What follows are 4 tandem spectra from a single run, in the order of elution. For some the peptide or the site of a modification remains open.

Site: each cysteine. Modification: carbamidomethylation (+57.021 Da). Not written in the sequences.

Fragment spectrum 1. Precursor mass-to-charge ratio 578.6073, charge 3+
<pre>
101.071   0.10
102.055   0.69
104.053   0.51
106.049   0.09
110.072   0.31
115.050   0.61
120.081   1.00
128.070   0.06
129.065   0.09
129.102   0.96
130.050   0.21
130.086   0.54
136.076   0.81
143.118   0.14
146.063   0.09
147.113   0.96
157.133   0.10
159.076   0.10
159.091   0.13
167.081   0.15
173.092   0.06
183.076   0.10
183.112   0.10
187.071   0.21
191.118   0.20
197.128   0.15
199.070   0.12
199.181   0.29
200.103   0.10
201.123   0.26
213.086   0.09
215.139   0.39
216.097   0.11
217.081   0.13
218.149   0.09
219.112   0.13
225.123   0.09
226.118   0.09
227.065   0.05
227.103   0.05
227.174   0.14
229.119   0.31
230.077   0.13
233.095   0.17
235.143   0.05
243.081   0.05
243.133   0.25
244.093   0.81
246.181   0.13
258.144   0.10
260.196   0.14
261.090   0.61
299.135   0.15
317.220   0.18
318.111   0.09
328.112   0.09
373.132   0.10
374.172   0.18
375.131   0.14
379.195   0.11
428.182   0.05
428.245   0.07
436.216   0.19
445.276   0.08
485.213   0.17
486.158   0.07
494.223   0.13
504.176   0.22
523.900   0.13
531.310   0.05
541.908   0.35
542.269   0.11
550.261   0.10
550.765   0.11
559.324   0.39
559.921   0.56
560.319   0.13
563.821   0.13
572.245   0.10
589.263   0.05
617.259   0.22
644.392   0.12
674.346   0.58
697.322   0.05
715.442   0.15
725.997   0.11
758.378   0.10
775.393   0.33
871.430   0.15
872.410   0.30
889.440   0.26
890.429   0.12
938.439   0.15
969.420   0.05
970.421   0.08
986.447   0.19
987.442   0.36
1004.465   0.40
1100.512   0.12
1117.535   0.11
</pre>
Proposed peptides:
1. GGEMEILN[+0.9840]NTDNQGIK - 0.80
2. GGEMEILNN[+0.9840]TDNQGIK - 0.20
These differ only in where the modification sits.
Marked peaks (best match):
101.071	Q immonium
102.055	E immonium
104.053	M immonium
115.050	b2
129.102	y1-H2O
130.086	y1-NH3
147.113	y1
216.097	a3
244.093	b3
260.196	y2
317.220	y3
318.111	internal GEM
374.172	internal MEI
375.131	b4
379.195	y7-H2O²⁺
428.245	y4-NH3
436.216	y8-H2O²⁺
445.276	y4
486.158	b5-H2O
494.223	y9-NH3²⁺
504.176	b5
550.765	y10-NH3²⁺
559.324	y5
589.263	a6
617.259	b6
674.346	y6
758.378	y7-NH3
775.393	y7
871.430	y8-H2O
872.410	y8-NH3
889.440	y8
986.447	y9-H2O
987.442	y9-NH3
1004.465	y9
1100.512	y10-NH3
1117.535	y10

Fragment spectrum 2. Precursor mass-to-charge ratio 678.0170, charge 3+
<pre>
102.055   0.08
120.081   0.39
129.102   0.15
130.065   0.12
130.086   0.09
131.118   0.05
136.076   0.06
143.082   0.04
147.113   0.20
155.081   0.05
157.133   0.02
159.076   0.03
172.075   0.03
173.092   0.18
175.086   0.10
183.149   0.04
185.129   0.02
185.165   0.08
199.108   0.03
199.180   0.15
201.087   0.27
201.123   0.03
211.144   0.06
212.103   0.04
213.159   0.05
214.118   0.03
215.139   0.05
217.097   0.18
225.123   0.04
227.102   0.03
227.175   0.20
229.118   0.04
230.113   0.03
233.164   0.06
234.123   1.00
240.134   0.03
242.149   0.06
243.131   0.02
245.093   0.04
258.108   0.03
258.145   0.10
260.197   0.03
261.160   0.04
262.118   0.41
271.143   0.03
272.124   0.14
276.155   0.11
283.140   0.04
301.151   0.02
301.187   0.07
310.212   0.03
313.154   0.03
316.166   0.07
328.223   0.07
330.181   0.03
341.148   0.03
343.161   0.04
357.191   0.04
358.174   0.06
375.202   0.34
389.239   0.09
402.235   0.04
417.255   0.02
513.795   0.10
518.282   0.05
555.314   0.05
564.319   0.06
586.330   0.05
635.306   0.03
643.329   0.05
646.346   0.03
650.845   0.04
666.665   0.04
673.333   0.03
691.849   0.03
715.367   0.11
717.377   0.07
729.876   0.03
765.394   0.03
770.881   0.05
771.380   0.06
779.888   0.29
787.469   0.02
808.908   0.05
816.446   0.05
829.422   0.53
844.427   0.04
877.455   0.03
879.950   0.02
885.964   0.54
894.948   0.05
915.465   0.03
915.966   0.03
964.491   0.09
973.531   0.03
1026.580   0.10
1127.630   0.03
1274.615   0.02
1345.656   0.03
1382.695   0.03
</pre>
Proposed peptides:
1. NFLVEEEQRQLQELEK - 0.99
Marked peaks:
102.055	E immonium
120.081	F immonium
129.102	y1-H2O
130.086	y1-NH3
147.113	y1
185.165	internal LV-CO
201.123	internal VE-CO
213.159	internal LV
229.118	internal VE
230.113	internal EQ-CO
233.164	internal FL-CO
234.123	a2
242.149	internal QL
245.093	b2-NH3
258.108	internal EQ
258.145	y2-H2O
261.160	internal FL
262.118	b2
276.155	y2
357.191	b3-H2O
358.174	b3-NH3
375.202	b3
389.239	y3
518.282	y4
586.330	y9²⁺
646.346	y5
650.845	y10²⁺
715.367	y11²⁺
770.881	y12-H2O²⁺
771.380	y12-NH3²⁺
779.888	y12²⁺
829.422	y13²⁺
877.455	y14-NH3²⁺
885.964	y14²⁺
Probably mixed in: AEAAASALADADADLEERLK, 3+, precursor 677.34. Ions: b2 201.087, y2 260.197, b3 272.124, b4 343.161, y6 787.469, y8 973.531, y11 1274.615, y12 1345.656

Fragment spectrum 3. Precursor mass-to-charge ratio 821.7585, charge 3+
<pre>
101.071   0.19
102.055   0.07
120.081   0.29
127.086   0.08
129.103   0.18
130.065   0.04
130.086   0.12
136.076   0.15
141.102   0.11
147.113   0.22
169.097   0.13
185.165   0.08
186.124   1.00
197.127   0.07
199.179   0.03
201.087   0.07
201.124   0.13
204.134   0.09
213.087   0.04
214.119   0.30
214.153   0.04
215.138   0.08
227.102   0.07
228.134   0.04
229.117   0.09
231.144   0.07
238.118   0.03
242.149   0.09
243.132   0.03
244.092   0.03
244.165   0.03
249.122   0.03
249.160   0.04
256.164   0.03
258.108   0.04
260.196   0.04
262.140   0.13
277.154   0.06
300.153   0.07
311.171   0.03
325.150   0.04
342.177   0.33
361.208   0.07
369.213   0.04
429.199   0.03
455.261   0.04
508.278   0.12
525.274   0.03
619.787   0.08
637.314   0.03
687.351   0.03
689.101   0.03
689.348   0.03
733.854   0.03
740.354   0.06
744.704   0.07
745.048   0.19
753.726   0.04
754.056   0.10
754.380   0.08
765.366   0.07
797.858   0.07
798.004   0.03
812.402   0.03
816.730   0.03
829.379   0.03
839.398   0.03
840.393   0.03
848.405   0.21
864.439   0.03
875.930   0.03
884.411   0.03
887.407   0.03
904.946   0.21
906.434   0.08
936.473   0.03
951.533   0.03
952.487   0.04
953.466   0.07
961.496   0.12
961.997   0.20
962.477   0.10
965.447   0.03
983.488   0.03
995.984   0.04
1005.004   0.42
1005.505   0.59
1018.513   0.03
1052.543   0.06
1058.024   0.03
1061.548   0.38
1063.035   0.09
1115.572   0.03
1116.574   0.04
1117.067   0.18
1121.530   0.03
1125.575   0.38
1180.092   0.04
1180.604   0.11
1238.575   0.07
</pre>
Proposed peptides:
1. NVQLSLLTERGMGEAVQEFVDK - 0.99
Marked peaks:
101.071	Q immonium
102.055	E immonium
120.081	F immonium
129.103	y1-H2O
130.086	y1-NH3
147.113	y1
186.124	a2
197.127	internal LT-H2O
201.087	internal EA
201.124	internal LS
214.119	b2
214.153	internal QL-CO
215.138	internal LT
228.134	internal VQ
242.149	internal QL
258.108	internal QE
262.140	y2
300.153	internal EAV
325.150	b3-NH3
342.177	b3
361.208	y3
455.261	b4
508.278	y4
637.314	y5
839.398	y15-H2O²⁺
848.405	y15²⁺
864.439	y7
904.946	y16²⁺
952.487	y17-H2O²⁺
961.496	y17²⁺
961.997	y17²⁺ isotope
1005.004	y18²⁺
1005.505	y18²⁺ isotope
1052.543	y19-H2O²⁺
1061.548	y19²⁺
1116.574	y20-H2O²⁺
1117.067	y20-NH3²⁺
1125.575	y20²⁺

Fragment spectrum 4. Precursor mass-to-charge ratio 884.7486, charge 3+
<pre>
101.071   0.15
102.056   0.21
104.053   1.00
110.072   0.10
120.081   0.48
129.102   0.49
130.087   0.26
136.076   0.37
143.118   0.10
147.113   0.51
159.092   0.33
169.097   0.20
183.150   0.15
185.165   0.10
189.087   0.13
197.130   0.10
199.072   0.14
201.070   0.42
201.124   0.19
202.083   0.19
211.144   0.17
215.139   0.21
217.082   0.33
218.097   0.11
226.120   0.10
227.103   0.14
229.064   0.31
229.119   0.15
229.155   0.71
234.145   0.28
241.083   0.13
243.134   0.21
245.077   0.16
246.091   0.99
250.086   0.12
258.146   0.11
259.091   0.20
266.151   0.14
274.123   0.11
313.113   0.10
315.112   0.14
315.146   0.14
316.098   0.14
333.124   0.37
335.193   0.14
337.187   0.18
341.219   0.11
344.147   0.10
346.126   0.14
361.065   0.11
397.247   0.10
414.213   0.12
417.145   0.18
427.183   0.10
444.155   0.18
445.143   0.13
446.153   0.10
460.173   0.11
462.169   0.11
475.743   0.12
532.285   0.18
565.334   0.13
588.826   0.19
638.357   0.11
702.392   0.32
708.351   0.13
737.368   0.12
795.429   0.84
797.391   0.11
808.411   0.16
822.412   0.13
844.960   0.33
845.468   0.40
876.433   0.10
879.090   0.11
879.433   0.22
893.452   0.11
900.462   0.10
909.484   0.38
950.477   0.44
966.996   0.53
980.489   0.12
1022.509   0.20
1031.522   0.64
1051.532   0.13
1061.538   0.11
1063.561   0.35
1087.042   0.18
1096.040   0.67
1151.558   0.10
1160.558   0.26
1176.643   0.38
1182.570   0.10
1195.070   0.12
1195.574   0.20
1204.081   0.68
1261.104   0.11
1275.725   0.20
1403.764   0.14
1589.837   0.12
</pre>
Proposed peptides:
1. MNSEEEDEVWQVIIGARAEMTSK - 0.99
Marked peaks:
101.071	Q immonium
102.056	E immonium
104.053	M immonium
129.102	y1-H2O
130.087	y1-NH3
147.113	y1
159.092	y3-H2O²⁺
189.087	internal TS
199.072	internal SE-H2O
201.124	internal EV-CO
202.083	internal NS
217.082	internal SE
218.097	a2
229.064	b2-NH3
229.119	internal EV
234.145	y2
241.083	internal EE-H2O
245.077	internal ED
246.091	b2
259.091	internal EE
315.112	b3-H2O
315.146	internal WQ
316.098	b3-NH3
333.124	b3
335.193	y3
341.219	internal QVI
344.147	internal DEV
346.126	internal SEE
414.213	internal VWQ
444.155	b4-H2O
445.143	b4-NH3
462.169	b4
475.743	y9²⁺
532.285	y10²⁺
588.826	y11²⁺
638.357	y12²⁺
702.392	y13²⁺
795.429	y14²⁺
822.412	y7
844.960	y15²⁺
845.468	y15²⁺ isotope
876.433	y8-NH3
893.452	y8
909.484	y16²⁺
950.477	y9
966.996	y17²⁺
1022.509	y18-H2O²⁺
1031.522	y18²⁺
1063.561	y10
1087.042	y19-H2O²⁺
1096.040	y19²⁺
1151.558	y20-H2O²⁺
1160.558	y20²⁺
1176.643	y11
1195.070	y21-H2O²⁺
1195.574	y21-NH3²⁺
1204.081	y21²⁺
1261.104	y22²⁺
1275.725	y12
1403.764	y13
1589.837	y14

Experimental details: Sampled organism(s): Homo sapiens. The sample: material: colorectal tissue, microdissected cells (FFPE); clinical group: adenoma. Peptides were generated by digestion with trypsin. Frag. method: HCD.